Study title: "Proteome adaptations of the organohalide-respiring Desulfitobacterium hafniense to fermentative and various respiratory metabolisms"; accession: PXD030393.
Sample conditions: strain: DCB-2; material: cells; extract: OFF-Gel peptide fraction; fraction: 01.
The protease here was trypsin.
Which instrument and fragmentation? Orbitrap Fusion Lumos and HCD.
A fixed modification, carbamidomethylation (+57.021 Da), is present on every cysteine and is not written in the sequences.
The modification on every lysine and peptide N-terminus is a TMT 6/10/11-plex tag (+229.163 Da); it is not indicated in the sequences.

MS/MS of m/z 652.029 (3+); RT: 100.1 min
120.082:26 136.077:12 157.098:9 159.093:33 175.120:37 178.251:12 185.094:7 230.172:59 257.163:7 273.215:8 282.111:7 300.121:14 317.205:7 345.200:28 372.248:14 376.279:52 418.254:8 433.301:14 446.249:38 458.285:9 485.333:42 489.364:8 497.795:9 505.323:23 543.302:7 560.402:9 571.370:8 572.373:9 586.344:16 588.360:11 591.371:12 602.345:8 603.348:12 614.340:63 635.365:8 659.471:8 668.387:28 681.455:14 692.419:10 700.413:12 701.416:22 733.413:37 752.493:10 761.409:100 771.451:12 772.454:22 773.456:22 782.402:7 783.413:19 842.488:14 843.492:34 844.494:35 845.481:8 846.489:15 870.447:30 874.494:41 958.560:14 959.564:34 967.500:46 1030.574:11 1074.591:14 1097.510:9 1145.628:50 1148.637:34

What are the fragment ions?
mz,ion
376.279,y1
505.323,y2
668.387,y3
783.413,y4
870.447,y5
967.500,y6
317.205,b1
446.249,b2
543.302,b3
614.340,b4
761.409,b5
874.494,b6
418.254,a2
586.344,a4
733.413,a5
282.111,int PSD-H2O
300.121,int PSD
120.082,imm(F)
136.077,imm(Y)
230.172,intact tag

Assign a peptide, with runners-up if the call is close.
SEPAFLLPSDYEK
Reliability: firm

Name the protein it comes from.
ABC transporter related (Dhaf_4465, B8FVR6), residues 407 to 419.

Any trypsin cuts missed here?
There are none.